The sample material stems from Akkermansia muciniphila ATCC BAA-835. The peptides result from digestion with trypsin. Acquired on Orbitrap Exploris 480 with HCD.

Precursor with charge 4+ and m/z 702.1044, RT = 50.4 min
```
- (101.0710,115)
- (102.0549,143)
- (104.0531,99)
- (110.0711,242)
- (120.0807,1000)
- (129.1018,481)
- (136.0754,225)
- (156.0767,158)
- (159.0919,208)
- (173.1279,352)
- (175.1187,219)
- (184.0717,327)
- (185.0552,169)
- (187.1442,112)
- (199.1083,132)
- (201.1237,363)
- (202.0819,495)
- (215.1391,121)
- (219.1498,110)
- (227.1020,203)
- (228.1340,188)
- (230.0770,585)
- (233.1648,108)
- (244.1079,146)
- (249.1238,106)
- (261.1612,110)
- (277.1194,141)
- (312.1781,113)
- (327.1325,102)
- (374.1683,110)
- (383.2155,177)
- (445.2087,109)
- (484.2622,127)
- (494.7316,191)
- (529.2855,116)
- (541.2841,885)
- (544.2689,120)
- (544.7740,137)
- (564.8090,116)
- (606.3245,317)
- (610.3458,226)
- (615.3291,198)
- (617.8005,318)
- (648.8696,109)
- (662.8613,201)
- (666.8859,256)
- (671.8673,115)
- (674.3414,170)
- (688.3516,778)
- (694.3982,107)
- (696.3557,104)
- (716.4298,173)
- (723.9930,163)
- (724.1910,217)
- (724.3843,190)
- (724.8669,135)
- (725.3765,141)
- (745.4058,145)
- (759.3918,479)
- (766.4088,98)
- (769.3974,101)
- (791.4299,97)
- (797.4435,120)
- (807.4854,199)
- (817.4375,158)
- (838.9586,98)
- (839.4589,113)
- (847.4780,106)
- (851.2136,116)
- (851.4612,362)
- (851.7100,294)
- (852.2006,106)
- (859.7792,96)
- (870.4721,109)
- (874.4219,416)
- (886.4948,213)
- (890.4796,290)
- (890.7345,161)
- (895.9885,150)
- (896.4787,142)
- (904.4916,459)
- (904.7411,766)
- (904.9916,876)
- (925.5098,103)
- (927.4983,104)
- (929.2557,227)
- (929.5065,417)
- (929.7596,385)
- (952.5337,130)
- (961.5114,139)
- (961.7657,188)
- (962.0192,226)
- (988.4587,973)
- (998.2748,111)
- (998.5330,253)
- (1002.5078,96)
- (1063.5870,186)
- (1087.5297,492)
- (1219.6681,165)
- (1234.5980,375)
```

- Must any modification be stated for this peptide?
  Modifications to report: none.

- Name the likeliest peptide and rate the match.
    NDPEFAKSLLGNATLFVNDAFGTAHR - 99%

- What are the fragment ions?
  175.1187 y1, 312.1781 y2, 383.2155 y3, 484.2622 y4, 541.2841 y5, 688.3516 y6, 759.3918 y7, 874.4219 y8, 988.4587 y9, 494.7316 y9++, 1087.5297 y10, 544.2689 y10++, 1234.5980 y11, 617.8005 y11++, 674.3414 y12++, 724.8669 y13++, 230.0770 b2, 327.1325 b3, 445.2087 b8++, 202.0819 a2, 374.1683 int PEF, 102.0549 Imm-E, 110.0711 Imm-H, 120.0807 Imm-F, 544.7740 y10++ M+1

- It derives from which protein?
  Phosphoglycerate kinase (pgk, B2UKW8), residues 126 to 151.

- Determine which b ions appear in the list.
  b2, b3 and b8.